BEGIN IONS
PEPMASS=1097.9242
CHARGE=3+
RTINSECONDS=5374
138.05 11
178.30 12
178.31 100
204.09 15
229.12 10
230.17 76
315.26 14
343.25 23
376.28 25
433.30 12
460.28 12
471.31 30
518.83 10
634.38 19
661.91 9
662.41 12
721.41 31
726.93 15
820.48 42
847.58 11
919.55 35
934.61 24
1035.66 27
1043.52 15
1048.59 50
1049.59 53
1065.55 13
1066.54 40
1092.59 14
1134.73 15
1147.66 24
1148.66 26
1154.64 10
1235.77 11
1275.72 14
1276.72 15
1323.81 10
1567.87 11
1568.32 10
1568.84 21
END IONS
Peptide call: [+229.1629]-LQYSVVEVQSFSEDESTVTSNK[+229.1629]K[+229.1629] (confident)
Formula: C136[13C]12H238N31[15N]3O49 | Intensity explained: 64% | Bond coverage: 16 of 22 | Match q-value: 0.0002 | Measured neutral mass: 3290.751 Da
Identified fragments: y1 = 376.28, y3 = 847.58, y4 = 934.61, y5 = 1035.66, y6 = 1134.73, y7 = 1235.77, y8^2 = 661.91, b1 = 343.25, b2 = 471.31, b3 = 634.38, b4 = 721.41, b5 = 820.48, b6 = 919.55, b7 = 1048.59, b8 = 1147.66, b9 = 1275.72, a1 = 315.26, internal-VE = 229.12, tag ion = 230.17, y8^2 M+1 = 662.41, b7 M+1 = 1049.59, b8 M+1 = 1148.66, b9 M+1 = 1276.72

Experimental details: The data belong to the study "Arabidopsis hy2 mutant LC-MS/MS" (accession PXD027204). The origin of the sample is Arabidopsis thaliana. Sample details: strain: Col-4; material: seedlings; genotype: wild type; medium: half-strength Murashige and Skoog, 1% sucrose, agar; fraction: 5. Protein digestion was performed with trypsin. Instrument: Orbitrap Fusion Lumos (fragmentation by HCD).